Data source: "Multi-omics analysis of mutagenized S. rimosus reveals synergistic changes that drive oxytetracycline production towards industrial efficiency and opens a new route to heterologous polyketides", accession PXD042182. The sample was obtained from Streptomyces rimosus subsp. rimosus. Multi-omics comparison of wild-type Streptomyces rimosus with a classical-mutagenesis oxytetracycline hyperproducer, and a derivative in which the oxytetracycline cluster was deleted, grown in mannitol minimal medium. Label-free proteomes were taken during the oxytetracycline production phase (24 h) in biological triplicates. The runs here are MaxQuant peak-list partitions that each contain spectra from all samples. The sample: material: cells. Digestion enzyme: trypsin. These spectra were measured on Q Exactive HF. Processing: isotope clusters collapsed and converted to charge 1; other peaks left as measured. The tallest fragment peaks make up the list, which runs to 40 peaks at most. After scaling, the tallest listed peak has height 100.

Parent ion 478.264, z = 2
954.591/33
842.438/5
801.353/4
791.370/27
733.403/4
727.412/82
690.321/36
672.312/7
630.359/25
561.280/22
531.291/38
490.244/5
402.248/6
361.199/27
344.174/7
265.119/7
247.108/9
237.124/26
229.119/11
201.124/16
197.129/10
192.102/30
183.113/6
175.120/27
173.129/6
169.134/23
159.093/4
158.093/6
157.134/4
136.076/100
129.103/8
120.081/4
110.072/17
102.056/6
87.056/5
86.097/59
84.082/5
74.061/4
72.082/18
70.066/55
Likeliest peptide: IDPVEQVR
Conf.: 99%
Elemental formula: C41H70N12O14 | Backbone bonds with an ion: 6 of 7 | Protein: Glutamate-1-semialdehyde 2,1-aminomutase (hemL2, A0ABY3Z3R8) | Residues: 109-116 | Organism: Streptomyces rimosus | Observed mass: 954.513 Da
Assigned peaks:
y6	727.412
immonium L/I	86.097
immonium P	70.066
y4	531.291
y1	175.120
y5	630.359
int PV-CO	169.134
immonium V	72.082
a2	201.124
b2	229.119
int PV	197.129
y1-NH3	158.093
y3	402.248
immonium E	102.056
y7	842.438